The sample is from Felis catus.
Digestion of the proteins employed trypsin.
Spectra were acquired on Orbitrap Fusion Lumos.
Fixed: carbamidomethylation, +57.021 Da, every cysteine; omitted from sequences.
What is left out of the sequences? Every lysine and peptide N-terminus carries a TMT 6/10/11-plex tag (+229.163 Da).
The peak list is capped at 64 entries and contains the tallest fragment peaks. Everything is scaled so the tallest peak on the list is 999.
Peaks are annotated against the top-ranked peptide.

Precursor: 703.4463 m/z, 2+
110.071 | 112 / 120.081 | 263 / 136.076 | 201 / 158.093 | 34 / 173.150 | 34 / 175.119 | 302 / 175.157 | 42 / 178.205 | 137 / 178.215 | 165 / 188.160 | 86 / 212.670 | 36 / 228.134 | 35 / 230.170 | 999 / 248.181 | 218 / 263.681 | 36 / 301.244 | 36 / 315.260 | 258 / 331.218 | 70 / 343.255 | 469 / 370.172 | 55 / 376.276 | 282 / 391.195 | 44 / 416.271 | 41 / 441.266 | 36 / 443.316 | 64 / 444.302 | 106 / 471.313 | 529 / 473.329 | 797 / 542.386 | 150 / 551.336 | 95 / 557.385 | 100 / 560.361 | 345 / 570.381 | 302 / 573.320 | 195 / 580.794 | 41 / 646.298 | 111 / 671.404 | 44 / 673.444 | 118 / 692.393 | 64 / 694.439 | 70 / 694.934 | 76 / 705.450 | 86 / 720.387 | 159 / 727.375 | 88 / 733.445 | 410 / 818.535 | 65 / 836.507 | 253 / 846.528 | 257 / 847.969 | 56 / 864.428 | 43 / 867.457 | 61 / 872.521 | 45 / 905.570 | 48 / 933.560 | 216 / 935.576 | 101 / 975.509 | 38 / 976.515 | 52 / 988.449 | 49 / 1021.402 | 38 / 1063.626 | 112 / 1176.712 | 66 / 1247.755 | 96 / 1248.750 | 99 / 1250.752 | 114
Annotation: 136.076: Imm-Y, 228.134: internal QV, 230.170: whole tag, 315.260: a1, 343.255: b1, 376.276: y1, 391.195: internal QVY, 443.316: a2, 471.313: b2, 473.329: y2, 542.386: a3, 560.361: y3, 570.381: b3, 673.444: y4, 694.439: prec-H2O++, 694.934: prec-NH3++, 705.450: a4, 733.445: b4, 818.535: a5, 836.507: y5, 846.528: b5, 905.570: a6, 933.560: b6, 935.576: y6, 1063.626: y7
Suggested sequence: LQVYISPK (confidence 0.99)
Mods: only the fixed ones
Formula: C61[13C]8H114N12[15N]2O16
Theoretical neutral mass: 1404.8746 Da
Error: +2.4 ppm
Protein's organism: Felis catus
Order taken from the database: none